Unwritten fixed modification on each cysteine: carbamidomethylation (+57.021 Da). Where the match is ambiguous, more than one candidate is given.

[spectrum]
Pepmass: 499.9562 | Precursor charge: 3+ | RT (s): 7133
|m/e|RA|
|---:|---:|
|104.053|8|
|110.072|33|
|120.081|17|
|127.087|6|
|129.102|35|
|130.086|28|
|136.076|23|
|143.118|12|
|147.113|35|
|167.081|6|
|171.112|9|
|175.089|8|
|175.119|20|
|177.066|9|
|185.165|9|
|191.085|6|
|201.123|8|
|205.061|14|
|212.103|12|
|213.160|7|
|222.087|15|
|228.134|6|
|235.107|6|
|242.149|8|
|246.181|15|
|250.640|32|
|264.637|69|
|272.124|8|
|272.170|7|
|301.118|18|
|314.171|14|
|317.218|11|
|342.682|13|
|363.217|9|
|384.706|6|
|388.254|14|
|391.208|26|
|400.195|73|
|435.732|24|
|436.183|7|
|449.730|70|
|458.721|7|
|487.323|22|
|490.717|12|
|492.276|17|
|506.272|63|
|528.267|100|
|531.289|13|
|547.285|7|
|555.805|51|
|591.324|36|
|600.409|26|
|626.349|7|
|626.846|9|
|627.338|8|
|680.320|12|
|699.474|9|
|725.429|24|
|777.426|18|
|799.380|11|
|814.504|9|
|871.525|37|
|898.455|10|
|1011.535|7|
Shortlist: {"RYAHVGDVIVAAVK": 0.99}
Share of listed intensity explained: 73%
Residues whose order the peaks leave open: R1-A3
Assigned peaks: 147.113 y1 | 246.181 y2 | 317.218 y3 | 388.254 y4 | 487.323 y5 | 600.409 y6 | 699.474 y7 | 814.504 y8 | 871.525 y9 | 391.208 b3 | 528.267 b4 | 264.637 b4^2 | 627.338 b5 | 314.171 b5^2 | 342.682 b6^2 | 799.380 b7 | 400.195 b7^2 | 898.455 b8 | 449.730 b8^2 | 1011.535 b9 | 506.272 b9^2 | 555.805 b10^2 | 591.324 b11^2 | 626.846 b12^2 | 129.102 y1-H2O | 130.086 y1-NH3 | 363.217 a3 | 143.118 internal-VA-CO | 171.112 internal-VA | 185.165 internal-VI-CO | 213.160 internal-VI | 235.107 internal-YA | 242.149 internal-VAA | 272.124 internal-VGD | 110.072 imm(H) | 136.076 imm(Y)

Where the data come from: Sample details: organism: Synechococcus; treatment: uninfected. For digestion, trypsin was used. Data were collected with HCD fragmentation on Q Exactive.